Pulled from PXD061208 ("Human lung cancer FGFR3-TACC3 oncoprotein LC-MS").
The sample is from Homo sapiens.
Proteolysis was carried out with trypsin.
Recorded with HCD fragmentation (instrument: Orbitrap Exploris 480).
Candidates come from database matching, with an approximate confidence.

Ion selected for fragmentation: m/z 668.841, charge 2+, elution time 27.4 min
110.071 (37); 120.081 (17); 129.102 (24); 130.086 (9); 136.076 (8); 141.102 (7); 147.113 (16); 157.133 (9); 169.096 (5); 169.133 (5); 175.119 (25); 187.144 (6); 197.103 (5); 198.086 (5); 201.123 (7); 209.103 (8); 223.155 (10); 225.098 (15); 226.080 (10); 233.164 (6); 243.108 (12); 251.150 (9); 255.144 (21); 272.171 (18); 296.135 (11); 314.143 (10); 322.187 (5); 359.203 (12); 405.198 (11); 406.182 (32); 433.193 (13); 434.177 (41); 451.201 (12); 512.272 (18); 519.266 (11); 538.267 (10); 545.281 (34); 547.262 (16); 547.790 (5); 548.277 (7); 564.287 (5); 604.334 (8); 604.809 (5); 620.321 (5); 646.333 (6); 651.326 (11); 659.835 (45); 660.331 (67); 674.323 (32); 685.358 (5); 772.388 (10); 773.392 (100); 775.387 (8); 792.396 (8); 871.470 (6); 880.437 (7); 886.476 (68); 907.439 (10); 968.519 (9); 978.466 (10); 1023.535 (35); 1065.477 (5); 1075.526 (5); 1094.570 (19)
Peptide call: QNAHIVEWSPR
ID confidence: 0.99
Mods: none
Calculated monoisotopic mass: 1335.6684 Da
Intensity explained: 71%
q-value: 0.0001
Observed mass: 1335.667 Da
Stretches of unproven order: none
Labelled peaks: 110.071 H immonium | 175.119 y1 | 209.103 AH internal | 223.155 HI-28 internal | 225.098 b2-18 | 226.080 b2-17 | 243.108 b2 | 251.150 HI internal | 255.144 y2-17 | 272.171 y2 | 296.135 b3-18 | 314.143 b3 | 322.187 AHI internal | 359.203 y3 | 433.193 b4-18 | 434.177 b4-17 | 451.201 b4 | 512.272 y8^2 | 545.281 y4 | 547.262 b5-17 | 547.790 y9^2 | 564.287 b5 | 604.809 y10^2 | 646.333 b6-17 | 659.835 parent-18^2 | 660.331 parent-17^2 | 674.323 y5 | 773.392 y6 | 792.396 b7 | 886.476 y7 | 1023.535 y8 | 1094.570 y9